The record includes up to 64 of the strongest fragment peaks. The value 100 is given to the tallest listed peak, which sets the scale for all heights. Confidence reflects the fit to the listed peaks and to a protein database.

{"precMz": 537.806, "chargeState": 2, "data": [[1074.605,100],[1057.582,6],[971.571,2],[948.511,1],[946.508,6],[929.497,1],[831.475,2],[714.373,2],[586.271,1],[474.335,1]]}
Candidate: KDEEVLK[+86.0368]K
Reliability: 35%
Precursor neutral mass: 1073.597 Da
Annotation:
ion	m/z
y3	474.335
y6	831.475
y7	946.508
b6	714.373
y7-NH3	929.497
precursor	1074.605

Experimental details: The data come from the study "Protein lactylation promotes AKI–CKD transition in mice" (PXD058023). The sample was sourced from Mus musculus. Sample conditions: material: kidney. Enzymatic digestion was performed using trypsin. Analysis was carried out on timsTOF Pro. These are deconvoluted peaks, so an ion of higher charge, the precursor included, can appear at its 1+ m/z.